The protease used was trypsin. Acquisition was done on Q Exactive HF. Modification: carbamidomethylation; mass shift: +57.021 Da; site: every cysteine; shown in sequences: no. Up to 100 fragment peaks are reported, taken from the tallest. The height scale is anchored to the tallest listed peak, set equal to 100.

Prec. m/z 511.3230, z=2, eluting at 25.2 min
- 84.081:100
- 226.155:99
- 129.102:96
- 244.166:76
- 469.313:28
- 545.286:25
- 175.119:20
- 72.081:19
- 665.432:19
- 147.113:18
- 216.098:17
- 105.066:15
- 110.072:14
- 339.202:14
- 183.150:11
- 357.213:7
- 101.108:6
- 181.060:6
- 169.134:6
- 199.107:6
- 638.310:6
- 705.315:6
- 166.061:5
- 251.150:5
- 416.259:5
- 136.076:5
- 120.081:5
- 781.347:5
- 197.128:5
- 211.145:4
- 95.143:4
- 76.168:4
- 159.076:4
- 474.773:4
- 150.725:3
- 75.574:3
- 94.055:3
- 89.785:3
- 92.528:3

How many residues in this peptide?
Residues: 9.

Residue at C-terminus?
K, lysine.

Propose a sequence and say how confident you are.
KDIPVPKPK
Conf.: almost certain, 98%

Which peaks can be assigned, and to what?
84.081: immonium K-NH3; 226.155: y2-H2O; 129.102: y1-H2O; 244.166: y2; 469.313: y4; 72.081: immonium V; 665.432: y6; 147.113: y1; 339.202: b3-H2O; 357.213: b3; 101.108: a1

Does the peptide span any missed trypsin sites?
Yes: after K1 (1 in all).

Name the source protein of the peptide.
Alcohol dehydrogenase 2 (ADH2, P00331), residues 22 to 30; it is shared, with other genes numbering 1.

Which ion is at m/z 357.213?
The ion observed at m/z 357.213 is b3. It represents the first 3 residues (KDI), charge 1+.